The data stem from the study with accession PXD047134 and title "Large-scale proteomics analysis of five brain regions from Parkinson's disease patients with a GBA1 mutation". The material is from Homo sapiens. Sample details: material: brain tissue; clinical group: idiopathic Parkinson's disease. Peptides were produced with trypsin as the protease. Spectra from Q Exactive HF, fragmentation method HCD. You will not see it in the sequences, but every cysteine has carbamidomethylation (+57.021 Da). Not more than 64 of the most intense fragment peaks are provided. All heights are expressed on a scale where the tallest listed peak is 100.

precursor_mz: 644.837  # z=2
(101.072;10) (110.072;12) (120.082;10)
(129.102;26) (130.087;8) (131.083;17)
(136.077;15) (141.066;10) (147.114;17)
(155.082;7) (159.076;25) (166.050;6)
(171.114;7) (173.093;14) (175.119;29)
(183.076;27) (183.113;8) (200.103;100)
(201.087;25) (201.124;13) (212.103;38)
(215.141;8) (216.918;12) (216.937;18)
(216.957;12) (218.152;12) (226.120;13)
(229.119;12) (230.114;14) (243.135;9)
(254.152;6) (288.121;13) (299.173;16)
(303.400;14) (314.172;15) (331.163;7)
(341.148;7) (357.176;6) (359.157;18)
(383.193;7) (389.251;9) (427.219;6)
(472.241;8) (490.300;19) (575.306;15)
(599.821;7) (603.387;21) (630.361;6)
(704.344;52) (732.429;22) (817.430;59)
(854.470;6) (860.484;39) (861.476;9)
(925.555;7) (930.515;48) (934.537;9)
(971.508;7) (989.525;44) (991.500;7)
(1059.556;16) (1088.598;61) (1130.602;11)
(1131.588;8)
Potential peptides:
  ASAELIEEEVAK - high, 99%
Molecular formula: C55H93N13O22; Matched intensity: 39%; Bonds covered: 8 of 11; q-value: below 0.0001; Source protein: Histidine--tRNA ligase, cytoplasmic (HARS1, P12081); Protein's organism: Homo sapiens; Measured neutral mass: 1287.659 Da; Residues whose order the peaks leave open: A1-S2, E8-V10
Ions assigned: [(129.102, "y1-H2O"), (130.087, "y1-NH3"), (131.083, "a2"), (141.066, "b2-H2O"), (147.114, "y1"), (159.076, "b2"), (201.124, "y2-NH3"), (212.103, "b3-H2O"), (218.152, "y2"), (230.114, "b3"), (288.121, "int(SAE)"), (314.172, "int(AEL)"), (331.163, "a4"), (341.148, "b4-H2O"), (359.157, "b4"), (472.241, "b5"), (575.306, "y5"), (704.344, "y6"), (817.430, "y7"), (930.515, "y8"), (1059.556, "y9"), (1130.602, "y10")]
Probable co-eluting peptide: AQVEQELTTLR (2+), giving y1 175.119, b2 200.103, b3 299.173, y3 389.251, y4 490.300, y5 603.387, y6 732.429, y7 860.484, y8 989.525, y9 1088.598